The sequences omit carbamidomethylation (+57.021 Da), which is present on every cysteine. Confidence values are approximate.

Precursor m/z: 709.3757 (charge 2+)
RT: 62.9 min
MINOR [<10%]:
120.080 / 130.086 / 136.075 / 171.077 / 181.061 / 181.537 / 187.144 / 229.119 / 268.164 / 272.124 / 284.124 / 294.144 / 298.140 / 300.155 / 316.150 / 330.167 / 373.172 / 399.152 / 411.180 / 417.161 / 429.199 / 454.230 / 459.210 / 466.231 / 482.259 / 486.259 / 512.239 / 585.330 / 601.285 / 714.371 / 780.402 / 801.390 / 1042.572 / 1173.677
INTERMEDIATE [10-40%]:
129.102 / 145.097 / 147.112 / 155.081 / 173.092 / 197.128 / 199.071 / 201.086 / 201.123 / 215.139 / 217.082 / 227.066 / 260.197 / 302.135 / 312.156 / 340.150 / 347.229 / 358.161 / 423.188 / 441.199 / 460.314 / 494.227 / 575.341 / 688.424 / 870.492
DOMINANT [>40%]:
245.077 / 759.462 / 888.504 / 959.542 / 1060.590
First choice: EN[+0.9840]ITAEALDLSLK
ID confidence: probable, 95%
Alternative assignments: n/a
Molecular formula: C61H104N14O24; Calculated monoisotopic mass: 1416.7348 Da; Mass error: +1.4 ppm; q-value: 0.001; Source protein: Inter-alpha-trypsin inhibitor heavy chain H3 (Itih3, Q61704); Location: 579-591; Species: Mus musculus; Stretches of unproven order: E1-N2
Fragment assignments: 245.077 [b_2], 1060.590 [y_10], 959.542 [y_9], 888.504 [y_8], 759.462 [y_7], 227.066 [b_2-H2O], 460.314 [y_4], 441.199 [b_4-H2O], 347.229 [y_3], 575.341 [y_5], 688.424 [y_6], 173.092 [int TA], 358.161 [b_3], 217.082 [a_2], 215.139 [int IT], 147.112 [y_1], 870.492 [y_8-H2O], 201.086 [int AE], 260.197 [y_2], 340.150 [b_3-H2O], 145.097 [int TA-CO], 201.123 [int LS], 197.128 [int IT-H2O], 129.102 [y_1-H2O], 155.081 [int TA-H2O], 302.135 [int TAE], 330.167 [a_3], 300.155 [int ALD], 272.124 [int AEA], 229.119 [int N[+0.9840]I], 373.172 [int TAEA], 459.210 [b_4], 512.239 [b_5-H2O], 429.199 [int EALD], 187.144 [int IT-CO], 1173.677 [y_11], 130.086 [y_1-NH3], 316.150 [int DLS], 284.124 [int TAE-H2O], 298.140 [int DLS-H2O], 1042.572 [y_10-H2O]

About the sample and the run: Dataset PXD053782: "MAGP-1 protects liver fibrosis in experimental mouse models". The sample under study is from Mus musculus. Liver decellularized with NaCl then SDS and acetone wash; reduced, alkylated, PNGase F deglycosylated, digested with Lys-C and trypsin, C18 desalted; nanoLC on C18 column, Orbitrap Eclipse with FAIMS, label-free DDA with HCD. Sample details: material: liver extracellular matrix scaffold; genotype: wild type (Mfap2+/+ littermate); treatment: carbon tetrachloride (CCl4) injection; time: 8 weeks of CCl4; extract: decellularized insoluble matrix, in-solution digest. Cleaved with trypsin. Fragmentation: HCD.